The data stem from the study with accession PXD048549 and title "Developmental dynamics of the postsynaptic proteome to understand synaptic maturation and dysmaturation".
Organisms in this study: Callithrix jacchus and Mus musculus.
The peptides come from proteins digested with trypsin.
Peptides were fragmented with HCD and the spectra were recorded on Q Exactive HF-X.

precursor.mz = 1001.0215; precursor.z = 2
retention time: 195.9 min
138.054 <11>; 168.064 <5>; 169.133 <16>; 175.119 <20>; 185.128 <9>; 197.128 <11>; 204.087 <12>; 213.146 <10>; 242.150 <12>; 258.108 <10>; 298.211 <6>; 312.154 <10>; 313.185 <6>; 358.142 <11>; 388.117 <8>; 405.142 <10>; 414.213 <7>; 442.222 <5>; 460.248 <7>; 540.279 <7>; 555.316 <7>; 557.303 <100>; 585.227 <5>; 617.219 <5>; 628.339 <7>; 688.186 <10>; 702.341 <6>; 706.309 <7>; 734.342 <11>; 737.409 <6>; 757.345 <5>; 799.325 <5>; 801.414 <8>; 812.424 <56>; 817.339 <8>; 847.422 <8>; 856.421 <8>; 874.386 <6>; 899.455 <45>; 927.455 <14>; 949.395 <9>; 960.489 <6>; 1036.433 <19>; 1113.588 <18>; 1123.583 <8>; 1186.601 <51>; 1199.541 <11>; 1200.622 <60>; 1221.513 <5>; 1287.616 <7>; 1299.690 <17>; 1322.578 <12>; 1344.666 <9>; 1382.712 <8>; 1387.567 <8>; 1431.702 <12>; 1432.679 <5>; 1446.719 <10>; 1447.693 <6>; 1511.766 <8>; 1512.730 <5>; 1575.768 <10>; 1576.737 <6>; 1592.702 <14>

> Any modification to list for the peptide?
Yes, oxidation on M6.

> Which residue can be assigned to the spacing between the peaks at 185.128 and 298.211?
The gap comes to 113.083. The residue that fits is leucine or isoleucine (L/I), residue mass 113.084.

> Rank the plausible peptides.
LAIQEM[Oxidation]VSLTSPSAPPTSR
Chance of being right: 99%
Other possibilities: none

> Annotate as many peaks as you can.
y5 at 557.303; y12 at 1200.622; y8 at 812.424; y9 at 899.455; y1 at 175.119; y11 at 1113.588; y13 at 1299.690; int. IQ at 242.150; int. QEM[Oxidation] at 405.142; y14 at 1446.719; y15 at 1575.768; int. QE at 258.108; b2 at 185.128; b7 at 801.414; y15-CH4SO at 1511.766; y6 at 628.339; b5 at 555.316; y5-NH3 at 540.279; y4 at 460.248; b6 at 702.341; b3 at 298.211; int. AIQ at 313.185
Probable co-eluting peptide: VDPVC[Carboxymethyl]SGTPELLSSGQAER (2+), giving b3 at 312.154; y7 at 734.342; b8 at 817.339; y8 at 847.422; y11 at 1186.601; y13 at 1344.666; y14 at 1431.702